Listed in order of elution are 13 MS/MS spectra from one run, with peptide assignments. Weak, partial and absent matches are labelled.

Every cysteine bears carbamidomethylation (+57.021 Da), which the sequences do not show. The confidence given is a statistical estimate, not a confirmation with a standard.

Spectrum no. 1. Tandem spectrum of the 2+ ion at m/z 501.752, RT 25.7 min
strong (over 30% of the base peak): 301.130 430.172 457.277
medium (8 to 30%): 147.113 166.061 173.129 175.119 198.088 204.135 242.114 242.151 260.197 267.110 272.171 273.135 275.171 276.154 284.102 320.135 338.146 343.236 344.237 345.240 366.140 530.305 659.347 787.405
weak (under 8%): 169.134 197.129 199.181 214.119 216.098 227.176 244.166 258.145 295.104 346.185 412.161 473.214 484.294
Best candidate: NTQEAINGR
Assignment confidence: probable
Other candidates: none
Modifications: none
Monoisotopic mass: 1001.4890 Da
Bonds covered: 5 of 8
From protein: Inter alpha-trypsin inhibitor, heavy chain 4 (Itih4, F7EYF5)
Taxon: Rattus norvegicus
Stretches of unproven order: N1-T2, A5-I6, N7-G8
Peak labels: 175.119 = y1, 198.088 = b2-H2O, 216.098 = b2, 346.185 = y3, 530.305 = y5, 659.347 = y6, 787.405 = y7

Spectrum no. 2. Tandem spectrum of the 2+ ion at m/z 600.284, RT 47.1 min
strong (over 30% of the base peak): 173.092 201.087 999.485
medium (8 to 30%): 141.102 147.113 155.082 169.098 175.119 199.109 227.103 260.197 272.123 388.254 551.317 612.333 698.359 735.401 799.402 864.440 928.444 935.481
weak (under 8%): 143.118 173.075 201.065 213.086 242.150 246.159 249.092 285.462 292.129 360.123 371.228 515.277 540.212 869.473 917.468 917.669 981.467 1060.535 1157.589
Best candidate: AEAETM(ox)YQIK
Assignment confidence: secure
Other candidates: none
Modifications: oxidation on M6
Monoisotopic mass: 1198.5540 Da
Bonds covered: 8 of 9
Stretches of unproven order: A1-E2
Peak labels: 147.113 = y1, 173.092 = a2, 201.087 = b2, 242.150 = int. QI, 249.092 = int. TM(ox), 260.197 = y2, 272.123 = b3, 292.129 = int. YQ, 371.228 = y3-NH3, 388.254 = y3, 540.212 = int. TM(ox)YQ, 551.317 = y4, 698.359 = y5, 735.401 = y6-CH4SO, 799.402 = y6, 928.444 = y7, 935.481 = y8-CH4SO, 981.467 = y8-H2O, 999.485 = y8

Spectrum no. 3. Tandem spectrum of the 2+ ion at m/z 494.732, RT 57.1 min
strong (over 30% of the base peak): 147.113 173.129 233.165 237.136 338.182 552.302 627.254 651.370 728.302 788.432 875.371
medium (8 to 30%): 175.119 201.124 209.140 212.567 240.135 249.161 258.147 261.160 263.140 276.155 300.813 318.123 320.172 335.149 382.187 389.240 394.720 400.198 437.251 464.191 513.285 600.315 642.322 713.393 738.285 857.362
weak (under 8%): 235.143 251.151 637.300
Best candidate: IFTYECR
Assignment confidence: secure
Other candidates: none
Modifications: only the fixed ones
Monoisotopic mass: 987.4484 Da
Bonds covered: 6 of 6
From protein: L-gulonolactone oxidase (Gulo, P10867)
Taxon: Rattus norvegicus
Stretches of unproven order: none
Peak labels: 175.119 = y1, 233.165 = a2, 261.160 = b2, 318.123 = y2-NH3, 335.149 = y2, 464.191 = y3, 627.254 = y4, 728.302 = y5, 857.362 = y6-H2O, 875.371 = y6
Likely also present: SLHVYLEK, 2+, precursor 494.78. Ions: 147.113 = y1, 201.124 = b2, 276.155 = y2, 338.182 = b3, 389.240 = y3, 437.251 = b4, 552.302 = y4, 600.315 = b5, 651.370 = y5, 713.393 = b6, 788.432 = y6

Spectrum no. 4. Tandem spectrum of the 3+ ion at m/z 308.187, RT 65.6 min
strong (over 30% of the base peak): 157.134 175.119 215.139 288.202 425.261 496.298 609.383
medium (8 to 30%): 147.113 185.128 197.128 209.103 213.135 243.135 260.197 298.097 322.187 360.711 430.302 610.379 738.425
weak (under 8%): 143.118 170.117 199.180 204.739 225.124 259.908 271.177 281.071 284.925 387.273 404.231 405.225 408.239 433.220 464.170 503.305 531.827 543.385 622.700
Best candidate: ALELAHLR
Assignment confidence: secure
Other candidates: none
Modifications: none
Monoisotopic mass: 921.5396 Da
Bonds covered: 6 of 7
Stretches of unproven order: A1-L2
Peak labels: 157.134 = a2, 175.119 = y1, 185.128 = b2, 209.103 = int. AH, 213.135 = y3(2+), 215.139 = int. LE-CO, 225.124 = int. LE-H2O, 243.135 = int. LE, 271.177 = y2-NH3, 288.202 = y2, 322.187 = int. LAH, 360.711 = y6-H2O(2+), 408.239 = y3-NH3, 425.261 = y3, 496.298 = y4, 609.383 = y5, 738.425 = y6

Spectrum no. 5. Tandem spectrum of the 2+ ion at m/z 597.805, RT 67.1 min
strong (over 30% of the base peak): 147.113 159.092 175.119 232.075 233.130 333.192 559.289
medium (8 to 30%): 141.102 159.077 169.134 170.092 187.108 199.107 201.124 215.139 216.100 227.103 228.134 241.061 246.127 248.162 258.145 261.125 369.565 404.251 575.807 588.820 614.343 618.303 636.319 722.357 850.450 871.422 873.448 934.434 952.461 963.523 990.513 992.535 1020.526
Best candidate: ACIKYPEWK
Assignment confidence: secure
Other candidates: none
Modifications: only the fixed ones
Monoisotopic mass: 1193.5903 Da
Bonds covered: 6 of 8
From protein: StAR-related lipid transfer domain containing 10 (Stard10, Q5BJN1)
Taxon: Rattus norvegicus
Stretches of unproven order: A1-C2, P6-E7
Peak labels: 147.113 = y1, 159.092 = immonium W, 232.075 = b2, 333.192 = y2, 559.289 = y4, 618.303 = b5-H2O, 636.319 = b5, 722.357 = y5, 850.450 = y6, 963.523 = y7

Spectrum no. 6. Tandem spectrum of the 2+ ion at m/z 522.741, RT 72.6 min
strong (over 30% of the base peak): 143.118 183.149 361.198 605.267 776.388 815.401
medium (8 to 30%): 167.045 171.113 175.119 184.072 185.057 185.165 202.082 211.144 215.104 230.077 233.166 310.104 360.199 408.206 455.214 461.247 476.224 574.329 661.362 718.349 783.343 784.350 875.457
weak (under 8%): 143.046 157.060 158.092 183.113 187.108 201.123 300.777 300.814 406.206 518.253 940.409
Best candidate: NDPIEDWR
Assignment confidence: secure
Other candidates: none
Modifications: none
Monoisotopic mass: 1043.4672 Da
Bonds covered: 6 of 7
From protein: Glucokinase regulatory protein (Gckr, Q07071)
Taxon: Rattus norvegicus
Stretches of unproven order: N1-D2
Peak labels: 158.092 = y1-NH3, 175.119 = y1, 183.149 = int. PI-CO, 202.082 = a2, 211.144 = int. PI, 230.077 = b2, 310.104 = b3-NH3, 361.198 = y2, 408.206 = y6(2+), 455.214 = int. DPIE, 476.224 = y3, 605.267 = y4, 718.349 = y5, 815.401 = y6
Likely also present: GIVDSITGQR, 2+, precursor 523.29. Ions: 171.113 = b2, 360.199 = y3, 461.247 = y4, 574.329 = y5, 661.362 = y6, 776.388 = y7, 875.457 = y8

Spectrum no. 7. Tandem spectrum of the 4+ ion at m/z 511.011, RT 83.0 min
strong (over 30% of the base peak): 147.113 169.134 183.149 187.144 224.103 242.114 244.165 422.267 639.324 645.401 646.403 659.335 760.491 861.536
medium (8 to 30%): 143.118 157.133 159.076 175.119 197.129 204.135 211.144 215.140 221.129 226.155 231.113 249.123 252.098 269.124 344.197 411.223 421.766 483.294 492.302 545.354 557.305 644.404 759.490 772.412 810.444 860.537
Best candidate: VHSSSLQFTLHCALQANK
Assignment confidence: uncertain
Other candidates: none
Peak labels: 147.113 = y1, 772.412 = y13(2+)

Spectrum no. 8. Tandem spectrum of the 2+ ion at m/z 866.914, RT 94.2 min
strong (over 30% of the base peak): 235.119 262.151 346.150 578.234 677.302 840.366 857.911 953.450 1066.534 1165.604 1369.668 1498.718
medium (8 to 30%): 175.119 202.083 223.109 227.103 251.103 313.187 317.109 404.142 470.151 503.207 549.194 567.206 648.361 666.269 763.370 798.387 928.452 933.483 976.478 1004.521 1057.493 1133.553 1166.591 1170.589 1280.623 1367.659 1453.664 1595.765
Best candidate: HPEAQLEYFIQDSR
Assignment confidence: probable
Other candidates: none
Modifications: none
Monoisotopic mass: 1731.8216 Da
Bonds covered: 8 of 13
From protein: Acyl-CoA synthetase family member 3 (Acsf3, D3ZUX7)
Taxon: Rattus norvegicus
Stretches of unproven order: A4-Q5, Y8-D12
Peak labels: 175.119 = y1, 235.119 = b2, 262.151 = y2, 313.187 = int. AQL, 346.150 = b3-H2O, 798.387 = y13(2+), 857.911 = precursor-H2O(2+), 928.452 = y7, 1057.493 = y8, 1170.589 = y9, 1280.623 = y10-H2O, 1369.668 = y11, 1453.664 = b12-H2O, 1498.718 = y12, 1595.765 = y13
Likely also present: YSNSDVIIYVGCGER, 2+, precursor 866.40. Ions: 251.103 = b2, 567.206 = b5, 578.234 = y5, 666.269 = b6, 677.302 = y6, 840.366 = y7, 953.450 = y8, 1066.534 = y9, 1165.604 = y10, 1367.659 = y12

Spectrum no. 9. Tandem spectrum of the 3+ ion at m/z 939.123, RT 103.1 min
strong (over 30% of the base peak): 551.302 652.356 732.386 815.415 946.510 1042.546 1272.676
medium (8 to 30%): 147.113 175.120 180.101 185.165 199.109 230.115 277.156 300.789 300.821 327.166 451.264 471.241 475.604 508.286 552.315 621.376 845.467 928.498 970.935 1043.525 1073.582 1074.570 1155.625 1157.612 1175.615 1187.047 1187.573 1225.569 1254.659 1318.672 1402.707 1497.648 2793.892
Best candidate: LTVHPTPM(ox)SEDCLYLNIYTPAHAR
Assignment confidence: probable
Other candidates: none
Modifications: oxidation on M8
Monoisotopic mass: 2814.3469 Da
Bonds covered: 9 of 23
Stretches of unproven order: L1-H4, P5-L13, P20-A23
Peak labels: 175.120 = y1, 451.264 = b4, 551.302 = y5, 652.356 = y6, 815.415 = y7, 928.498 = y8, 1042.546 = y9, 1155.625 = y10, 1318.672 = y11, 1497.648 = b13

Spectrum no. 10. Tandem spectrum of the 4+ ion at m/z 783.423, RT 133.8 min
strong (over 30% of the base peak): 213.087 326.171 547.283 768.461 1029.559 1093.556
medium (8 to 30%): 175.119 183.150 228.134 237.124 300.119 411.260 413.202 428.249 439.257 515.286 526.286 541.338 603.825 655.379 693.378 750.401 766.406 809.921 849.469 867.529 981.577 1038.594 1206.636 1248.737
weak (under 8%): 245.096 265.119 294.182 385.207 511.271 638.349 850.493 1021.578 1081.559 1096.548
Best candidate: KADIINIVNGPITYSPDILPM(ox)VGPHQGVR
Assignment confidence: secure
Other candidates: none
Modifications: oxidation on M21
Monoisotopic mass: 3129.6645 Da
Bonds covered: 16 of 28
From protein: Dimethylglycine dehydrogenase, mitochondrial (Dmgdh, Q63342)
Taxon: Rattus norvegicus
Stretches of unproven order: K1-I4, P11-I12, T13-Y14, P16-I18, P20-M21, P24-V28
Peak labels: 175.119 = y1, 213.087 = int. PD, 228.134 = int. IN, 237.124 = int. TY-CO, 245.096 = int. PM(ox), 265.119 = int. TY, 300.119 = int. SPD, 326.171 = int. PDI, 413.202 = int. SPDI, 428.249 = b4, 439.257 = int. PDIL, 511.271 = y14(3+), 515.286 = y10-CH4SO(2+), 541.338 = b5, 547.283 = y10(2+), 603.825 = y11(2+), 638.349 = b6-NH3, 655.379 = b6, 693.378 = y6, 750.401 = y7, 766.406 = y14(2+), 768.461 = b7, 809.921 = y15(2+), 849.469 = y8, 867.529 = b8, 981.577 = b9, 1021.578 = b10-NH3, 1029.559 = y10-CH4SO, 1038.594 = b10, 1093.556 = y10, 1206.636 = y11, 1248.737 = b12

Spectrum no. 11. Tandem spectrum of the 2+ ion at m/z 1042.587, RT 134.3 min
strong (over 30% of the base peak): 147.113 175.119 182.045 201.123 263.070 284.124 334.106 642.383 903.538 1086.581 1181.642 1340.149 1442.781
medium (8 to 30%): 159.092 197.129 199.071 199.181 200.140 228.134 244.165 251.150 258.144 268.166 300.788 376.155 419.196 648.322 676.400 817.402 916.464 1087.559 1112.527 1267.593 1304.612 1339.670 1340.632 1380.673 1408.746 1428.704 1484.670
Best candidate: KSSFLLNLPEEAIPVAVEK
Assignment confidence: uncertain
Other candidates: none
Peak labels: 147.113 = y1, 258.144 = y2-H2O, 268.166 = int. PVA, 642.383 = y6, 676.400 = b6, 903.538 = b8, 1181.642 = y11, 1408.746 = y13, 1442.781 = b13

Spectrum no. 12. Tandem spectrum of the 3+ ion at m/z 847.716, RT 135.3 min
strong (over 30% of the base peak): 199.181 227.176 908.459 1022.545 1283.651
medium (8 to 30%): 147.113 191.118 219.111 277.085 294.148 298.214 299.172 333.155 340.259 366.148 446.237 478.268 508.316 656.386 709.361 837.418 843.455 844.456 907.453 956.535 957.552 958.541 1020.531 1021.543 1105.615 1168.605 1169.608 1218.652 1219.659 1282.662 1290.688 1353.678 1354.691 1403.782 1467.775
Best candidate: FAM(ox)EPEEFDSDALREFVM(ox)AFK
Assignment confidence: uncertain
Other candidates: none
Peak labels: 147.113 = y1, 191.118 = a2, 219.111 = b2, 366.148 = b3, 837.418 = y14-H2O(2+)

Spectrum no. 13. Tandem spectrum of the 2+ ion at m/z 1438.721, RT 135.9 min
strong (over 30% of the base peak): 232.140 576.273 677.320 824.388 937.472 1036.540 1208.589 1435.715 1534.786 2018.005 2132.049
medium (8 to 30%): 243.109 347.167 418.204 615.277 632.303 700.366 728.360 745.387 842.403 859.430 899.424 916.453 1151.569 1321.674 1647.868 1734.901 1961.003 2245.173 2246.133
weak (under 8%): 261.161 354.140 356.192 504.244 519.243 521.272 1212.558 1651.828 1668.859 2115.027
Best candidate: LFENQLNGPESIVNIGDVLFTGTADGR
Assignment confidence: secure
Other candidates: none
Modifications: none
Monoisotopic mass: 2875.4352 Da
Bonds covered: 21 of 26
Stretches of unproven order: L1-F2, E3-N4, P9-E10, G22-T23, G26-R27
Peak labels: 232.140 = y2, 243.109 = int. NQ, 261.161 = b2, 347.167 = y3, 356.192 = int. NQL, 418.204 = y4, 504.244 = b4, 576.273 = y6, 615.277 = b5-NH3, 632.303 = b5, 677.320 = y7, 728.360 = b6-NH3, 745.387 = b6, 824.388 = y8, 842.403 = b7-NH3, 859.430 = b7, 899.424 = b8-NH3, 916.453 = b8, 937.472 = y9, 1036.540 = y10, 1151.569 = y11, 1208.589 = y12, 1212.558 = b11-NH3, 1321.674 = y13, 1435.715 = y14, 1534.786 = y15, 1647.868 = y16, 1651.828 = b15-NH3, 1668.859 = b15, 1734.901 = y17, 1961.003 = y19, 2018.005 = y20, 2115.027 = y21-NH3, 2132.049 = y21

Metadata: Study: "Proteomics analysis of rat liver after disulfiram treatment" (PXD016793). Origin (species): Rattus norvegicus. Liver homogenized in sodium deoxycholate buffer, reduced/alkylated (TCEP, chloroacetamide), trypsin digested, SDB-RPS StageTip cleanup; nanoLC C18 120 min gradient, Q Exactive HF-X DDA top20 HCD positive mode; MaxQuant LFQ. Enzyme used for proteolysis: trypsin. Fragmentation = HCD.